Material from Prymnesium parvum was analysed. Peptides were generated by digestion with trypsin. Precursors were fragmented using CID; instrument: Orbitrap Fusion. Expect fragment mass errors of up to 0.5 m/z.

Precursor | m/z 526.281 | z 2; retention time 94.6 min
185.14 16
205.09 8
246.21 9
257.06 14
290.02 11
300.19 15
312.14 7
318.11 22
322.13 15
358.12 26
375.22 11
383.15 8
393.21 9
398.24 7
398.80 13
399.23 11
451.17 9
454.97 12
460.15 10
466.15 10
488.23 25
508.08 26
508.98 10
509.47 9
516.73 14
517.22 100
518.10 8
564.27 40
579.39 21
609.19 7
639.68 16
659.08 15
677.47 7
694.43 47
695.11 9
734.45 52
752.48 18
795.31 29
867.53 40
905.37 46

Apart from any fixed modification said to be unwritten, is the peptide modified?
Yes, this peptide has oxidation on M1.

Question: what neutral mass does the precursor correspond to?
1050.547 Da [(m/z − 1.00728) × 2].

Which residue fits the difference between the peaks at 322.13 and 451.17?
Spacing 129.04 -> glutamate (E), residue mass 129.04.

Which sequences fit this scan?
M(ox)GLGILEFR, high

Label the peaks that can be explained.
precursor-H2O++ 517.22
y6 734.45
y4 564.27
b5 488.23
b3 318.11
y2 322.13
b3-H2O 300.19
b4 375.22
y3 451.17
b2 205.09
y5 677.47

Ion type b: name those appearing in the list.
b2, b3, b4 and b5.

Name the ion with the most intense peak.
The annotation at m/z 517.22 is precursor-H2O++, which stands for the whole peptide after loss of water.